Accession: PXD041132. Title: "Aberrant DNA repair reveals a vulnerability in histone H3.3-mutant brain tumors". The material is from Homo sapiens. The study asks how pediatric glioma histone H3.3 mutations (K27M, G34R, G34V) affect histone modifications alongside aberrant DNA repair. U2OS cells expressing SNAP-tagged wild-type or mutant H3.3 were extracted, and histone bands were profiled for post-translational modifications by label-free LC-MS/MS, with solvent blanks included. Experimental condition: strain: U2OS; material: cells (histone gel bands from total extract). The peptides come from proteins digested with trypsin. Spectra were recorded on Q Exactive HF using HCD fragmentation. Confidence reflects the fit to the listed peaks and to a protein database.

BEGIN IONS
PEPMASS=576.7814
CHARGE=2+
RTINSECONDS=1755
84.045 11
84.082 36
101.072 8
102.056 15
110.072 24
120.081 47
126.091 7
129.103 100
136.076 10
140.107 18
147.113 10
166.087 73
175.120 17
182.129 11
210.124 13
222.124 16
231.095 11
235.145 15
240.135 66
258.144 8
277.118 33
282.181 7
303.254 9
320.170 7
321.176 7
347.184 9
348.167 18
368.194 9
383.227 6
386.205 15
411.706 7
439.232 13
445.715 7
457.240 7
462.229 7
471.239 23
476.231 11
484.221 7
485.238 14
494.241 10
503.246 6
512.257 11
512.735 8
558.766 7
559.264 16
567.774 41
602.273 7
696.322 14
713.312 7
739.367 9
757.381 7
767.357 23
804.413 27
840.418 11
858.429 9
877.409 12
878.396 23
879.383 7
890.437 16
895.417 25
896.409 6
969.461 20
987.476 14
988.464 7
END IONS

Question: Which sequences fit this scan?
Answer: EKQAKGDTEF (0.99)

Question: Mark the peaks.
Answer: 166.087 (y1+); 240.135 (b2-H2O+); 120.081 (immonium F); 567.774 (prec-H2O++); 84.082 (immonium K-NH3); 277.118 (y2-H2O+); 895.417 (y8+); 767.357 (y7+); 878.396 (y8-NH3+); 969.461 (b9-H2O+); 102.056 (a1+); 386.205 (b3+); 987.476 (b9+); 696.322 (y6+); 485.238 (b9-H2O++); 439.232 (b4-H2O+); 877.409 (y8-H2O+); 84.045 (immonium E-H2O); 512.257 (y9++); 840.418 (b8-H2O+); 494.241 (b9++); 739.367 (b7-H2O+); 368.194 (b3-H2O+); 858.429 (b8+); 258.144 (b2+); 101.072 (immonium Q); 757.381 (b7+); 457.240 (b4+)